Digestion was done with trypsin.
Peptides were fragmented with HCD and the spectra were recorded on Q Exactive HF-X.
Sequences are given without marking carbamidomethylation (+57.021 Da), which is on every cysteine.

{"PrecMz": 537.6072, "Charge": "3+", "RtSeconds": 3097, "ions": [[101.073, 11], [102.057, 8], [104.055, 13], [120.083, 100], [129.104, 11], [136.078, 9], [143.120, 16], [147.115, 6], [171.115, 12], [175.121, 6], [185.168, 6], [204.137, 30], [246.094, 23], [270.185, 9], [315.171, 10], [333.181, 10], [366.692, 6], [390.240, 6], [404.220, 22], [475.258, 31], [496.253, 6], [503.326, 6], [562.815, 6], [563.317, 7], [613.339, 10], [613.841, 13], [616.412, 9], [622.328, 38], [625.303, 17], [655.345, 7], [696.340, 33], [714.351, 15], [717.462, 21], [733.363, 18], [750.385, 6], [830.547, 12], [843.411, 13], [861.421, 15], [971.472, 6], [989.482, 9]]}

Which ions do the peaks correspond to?
y1 = 147.12, y2 = 204.14, y3 = 333.18, y4 = 404.22, y5 = 475.26, y6 = 622.33, y7 = 750.39, b6 = 714.35, b7 = 861.42, b8 = 989.48, y1-H2O = 129.10, y3-H2O = 315.17, y7-NH3 = 733.36, y7-H2O 2+ = 366.69, b4-H2O = 496.25, b5-H2O = 625.30, b6-H2O = 696.34, b7-H2O = 843.41, b8-H2O = 971.47, a1 = 102.06, imm Q = 101.07, imm F = 120.08

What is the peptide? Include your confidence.
EDLREAFQFAAEGK [confident, 99%]
Apparently also in the isolation window: MNITIISVGK (2+), giving b2 = 246.09, y4 = 390.24, y5 = 503.33, y6 = 616.41, y7 = 717.46, y8 = 830.55